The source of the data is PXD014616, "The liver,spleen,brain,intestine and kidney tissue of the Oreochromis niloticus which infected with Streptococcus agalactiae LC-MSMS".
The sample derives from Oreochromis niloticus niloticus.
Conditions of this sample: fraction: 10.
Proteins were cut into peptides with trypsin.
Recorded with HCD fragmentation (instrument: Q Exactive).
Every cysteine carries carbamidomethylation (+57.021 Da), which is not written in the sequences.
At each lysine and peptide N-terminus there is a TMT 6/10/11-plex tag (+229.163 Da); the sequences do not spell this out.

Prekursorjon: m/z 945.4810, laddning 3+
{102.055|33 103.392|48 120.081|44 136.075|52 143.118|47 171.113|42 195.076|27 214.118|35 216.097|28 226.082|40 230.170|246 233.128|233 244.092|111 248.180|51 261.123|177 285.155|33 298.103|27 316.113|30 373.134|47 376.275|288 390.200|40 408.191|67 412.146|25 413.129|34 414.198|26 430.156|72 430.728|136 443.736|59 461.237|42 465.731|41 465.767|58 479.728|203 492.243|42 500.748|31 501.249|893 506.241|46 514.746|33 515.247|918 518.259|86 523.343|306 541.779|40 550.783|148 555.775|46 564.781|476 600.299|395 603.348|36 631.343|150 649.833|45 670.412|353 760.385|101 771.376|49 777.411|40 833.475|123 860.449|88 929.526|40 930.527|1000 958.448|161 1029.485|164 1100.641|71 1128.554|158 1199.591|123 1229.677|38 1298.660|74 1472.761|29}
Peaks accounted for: 376.28 y1; 523.34 y2; 670.41 y3; 833.48 y4; 930.53 y5; 465.77 y5++; 1100.64 y7; 1229.68 y8; 1472.76 y10; 390.20 b1; 461.24 b2; 518.26 b3; 631.34 b4; 760.39 b5; 777.41 y11-H2O++; 958.45 b7-CH4SO; 1029.49 b8-CH4SO; 1128.55 b9-CH4SO; 1199.59 b10-CH4SO; 1298.66 b11-CH4SO; 603.35 a4; 285.16 int AVN; 298.10 int EEG-H2O; 316.11 int EEG; 373.13 int NEE; 408.19 int PYF; 414.20 int AVNE; 430.16 int NEEG; 102.06 immonium E; 120.08 immonium F; 136.08 immonium Y; 230.17 cleaved tag
Best hit: CAGLEM[+15.9949]DAVAVNEEGIPYFFK
How sure: almost certain, 99%
Calculated monoisotopic mass: 2833.4072 Da | Precursor error: +4.9 ppm | Share of listed intensity explained: 47% | From protein: Hemopexin (hpxa, A0A669C9W7) | Location: 154-174 | Precursor neutral mass: 2833.421 Da